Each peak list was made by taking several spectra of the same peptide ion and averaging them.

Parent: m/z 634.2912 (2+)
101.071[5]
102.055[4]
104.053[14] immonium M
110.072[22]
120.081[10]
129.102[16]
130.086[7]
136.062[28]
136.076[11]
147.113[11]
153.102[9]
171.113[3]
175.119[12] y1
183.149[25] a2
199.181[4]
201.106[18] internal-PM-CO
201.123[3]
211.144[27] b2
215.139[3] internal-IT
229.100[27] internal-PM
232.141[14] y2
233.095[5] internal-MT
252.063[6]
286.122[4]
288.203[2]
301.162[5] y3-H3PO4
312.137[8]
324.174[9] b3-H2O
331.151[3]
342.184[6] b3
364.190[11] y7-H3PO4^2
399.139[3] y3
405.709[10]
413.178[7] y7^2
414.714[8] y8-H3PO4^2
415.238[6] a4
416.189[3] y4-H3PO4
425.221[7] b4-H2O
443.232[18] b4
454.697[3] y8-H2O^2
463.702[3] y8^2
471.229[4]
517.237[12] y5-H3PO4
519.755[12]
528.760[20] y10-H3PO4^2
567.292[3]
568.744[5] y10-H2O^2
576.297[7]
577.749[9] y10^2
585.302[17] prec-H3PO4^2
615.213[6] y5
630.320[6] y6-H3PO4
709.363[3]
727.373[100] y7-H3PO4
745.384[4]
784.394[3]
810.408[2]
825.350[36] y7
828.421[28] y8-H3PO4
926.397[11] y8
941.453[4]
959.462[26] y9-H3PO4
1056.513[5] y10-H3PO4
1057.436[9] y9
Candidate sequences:
1. LPMTPITDS[+79.9663]GR, 0.98
Monoisotopic mass: 1266.5679 Da; Bonds covered: 8 of 10; Source protein: 4-hydroxy-tetrahydrodipicolinate synthase (dapA, P0A6L2); Residues: 269-279; Residues the ladder does not order: P5-I6, T7-D8

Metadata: Biological source: Escherichia coli. Fragmentation | HCD.